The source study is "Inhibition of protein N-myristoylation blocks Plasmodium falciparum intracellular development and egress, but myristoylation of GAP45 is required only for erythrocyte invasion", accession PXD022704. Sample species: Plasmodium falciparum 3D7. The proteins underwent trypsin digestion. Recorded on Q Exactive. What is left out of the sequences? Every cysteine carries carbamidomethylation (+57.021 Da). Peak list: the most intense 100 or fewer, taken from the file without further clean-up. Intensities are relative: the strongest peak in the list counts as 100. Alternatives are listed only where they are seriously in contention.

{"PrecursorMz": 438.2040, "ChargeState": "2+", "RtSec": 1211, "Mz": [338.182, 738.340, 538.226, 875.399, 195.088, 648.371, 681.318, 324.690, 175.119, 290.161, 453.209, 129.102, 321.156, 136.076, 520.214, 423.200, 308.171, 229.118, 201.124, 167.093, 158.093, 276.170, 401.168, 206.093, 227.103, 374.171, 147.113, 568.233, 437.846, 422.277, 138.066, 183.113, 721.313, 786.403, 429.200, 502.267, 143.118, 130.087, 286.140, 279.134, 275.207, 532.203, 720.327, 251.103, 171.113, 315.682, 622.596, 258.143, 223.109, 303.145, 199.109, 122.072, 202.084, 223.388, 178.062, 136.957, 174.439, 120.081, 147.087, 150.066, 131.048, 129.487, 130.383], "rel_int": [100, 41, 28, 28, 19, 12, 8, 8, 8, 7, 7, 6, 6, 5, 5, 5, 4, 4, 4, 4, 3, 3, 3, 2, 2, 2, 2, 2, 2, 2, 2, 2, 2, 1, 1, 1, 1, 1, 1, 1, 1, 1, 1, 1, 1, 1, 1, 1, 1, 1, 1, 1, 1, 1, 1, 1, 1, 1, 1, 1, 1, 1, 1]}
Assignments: 136.076 (immonium Y), 143.118 (internal GL-CO), 158.093 (y1-NH3), 167.093 (a2), 171.113 (internal GL), 175.119 (y1), 195.088 (b2), 201.124 (internal LD-CO), 229.118 (internal LD), 286.140 (internal GLD), 290.161 (b3-H2O), 308.171 (b3), 321.156 (y2-NH3), 338.182 (y2), 401.168 (internal GLDN[Deamidated]), 423.200 (b4), 429.200 (p-H2O(2+)), 453.209 (y3), 520.214 (b5-H2O), 538.226 (b5), 568.233 (y4), 681.318 (y5), 720.327 (y6-H2O), 721.313 (y6-NH3), 738.340 (y6), 875.399 (p)
Leading candidate: HGLDN[Deamidated]YR (99%)
Theoretical neutral mass: 874.3933 Da
Mass error: +0.1 ppm
Backbone bonds with an ion: 6 of 6
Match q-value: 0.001
Protein: Lysozyme C (LYZ, P00698)
Protein positions: 33-39
Protein's organism: Gallus gallus